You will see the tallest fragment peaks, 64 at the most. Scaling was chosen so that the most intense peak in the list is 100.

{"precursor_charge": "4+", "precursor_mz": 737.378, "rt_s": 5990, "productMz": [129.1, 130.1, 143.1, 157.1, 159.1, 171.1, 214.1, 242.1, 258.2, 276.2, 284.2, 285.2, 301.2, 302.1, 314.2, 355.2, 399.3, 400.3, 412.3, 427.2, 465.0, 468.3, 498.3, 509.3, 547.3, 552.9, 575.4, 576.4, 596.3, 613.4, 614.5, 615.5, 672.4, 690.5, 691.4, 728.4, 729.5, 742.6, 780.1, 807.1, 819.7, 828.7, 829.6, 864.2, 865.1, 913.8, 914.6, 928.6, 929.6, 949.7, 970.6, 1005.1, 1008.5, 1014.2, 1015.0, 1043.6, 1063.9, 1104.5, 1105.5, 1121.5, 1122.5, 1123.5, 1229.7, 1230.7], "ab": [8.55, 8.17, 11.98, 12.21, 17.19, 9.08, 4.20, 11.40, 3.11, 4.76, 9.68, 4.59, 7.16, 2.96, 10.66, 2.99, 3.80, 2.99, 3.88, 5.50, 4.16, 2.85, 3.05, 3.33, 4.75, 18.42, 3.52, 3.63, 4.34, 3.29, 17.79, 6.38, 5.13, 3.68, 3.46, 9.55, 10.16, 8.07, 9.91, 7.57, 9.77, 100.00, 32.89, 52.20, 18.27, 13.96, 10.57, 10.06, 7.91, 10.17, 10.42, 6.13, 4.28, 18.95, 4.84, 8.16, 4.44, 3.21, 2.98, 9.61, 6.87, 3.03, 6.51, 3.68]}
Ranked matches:
* GILQYDMWNVAPTDLWDWKPLKEK | very strong, 99%
Mods: none
Elemental formula: C139H204N32O37S
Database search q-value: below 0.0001
Organism: Mus musculus
Precursor neutral mass: 2945.483 Da
Residues whose order the peaks leave open: G1-I2, D6-W8, D14-L15, P20-K22, E23-K24
Assigned peaks: 129.1: y1-H2O+; 143.1: a2+; 159.1: Imm-W; 171.1: b2+; 258.2: y2-H2O+; 276.2: y2+; 284.2: b3+; 412.3: b4+; 465.0: y7++; 552.9: y13+++; 575.4: b5+; 596.3: y5-H2O+; 614.5: y5+; 672.4: b6-H2O+; 729.5: y11++; 742.6: y6+; 780.1: y12++; 828.7: y13++; 864.2: y14++; 913.8: y15++; 928.6: y7+; 970.6: y16++; 1043.6: y8+; 1104.5: b9-NH3+; 1121.5: b9+; 1122.5: b9+ isotope; 1229.7: y9+; 1230.7: y9+ isotope

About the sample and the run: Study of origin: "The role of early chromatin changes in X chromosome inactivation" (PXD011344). Organism of origin: Mus musculus. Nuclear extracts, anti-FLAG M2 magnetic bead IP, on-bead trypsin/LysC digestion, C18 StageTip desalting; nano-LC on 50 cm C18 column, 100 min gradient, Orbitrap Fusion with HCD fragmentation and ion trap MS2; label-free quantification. Protein cleavage by trypsin. Spectra were recorded on Orbitrap Fusion using HCD fragmentation. Expect fragment mass errors of up to 0.5 m/z.